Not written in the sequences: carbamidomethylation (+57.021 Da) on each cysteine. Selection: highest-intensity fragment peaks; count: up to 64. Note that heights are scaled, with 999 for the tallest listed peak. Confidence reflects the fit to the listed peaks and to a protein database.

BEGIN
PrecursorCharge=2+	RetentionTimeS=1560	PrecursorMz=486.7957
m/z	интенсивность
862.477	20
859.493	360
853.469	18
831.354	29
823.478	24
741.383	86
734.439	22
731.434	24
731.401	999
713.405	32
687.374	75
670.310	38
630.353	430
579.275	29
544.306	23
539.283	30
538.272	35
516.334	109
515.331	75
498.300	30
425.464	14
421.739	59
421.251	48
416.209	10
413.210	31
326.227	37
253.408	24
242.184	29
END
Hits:
  IKTDINLR: 0.99
Calculated mass: 971.5764 Da
Precursor error: +0.5 ppm
Bond coverage: 4 of 7
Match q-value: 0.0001
Precursor neutral mass: 971.577 Da
Order taken from the database: I5-R8
Fragment annotation: 242.184: b2, 421.251: y7-H2O++, 421.739: y7-NH3++, 498.300: y4-NH3, 515.331: y4, 630.353: y5, 731.401: y6, 859.493: y7

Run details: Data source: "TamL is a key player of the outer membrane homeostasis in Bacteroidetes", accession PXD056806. Organism of origin: Flavobacterium johnsoniae. Sample details: medium: CYE medium. The protease here was trypsin. Tandem mass spectra were obtained on timsTOF Pro.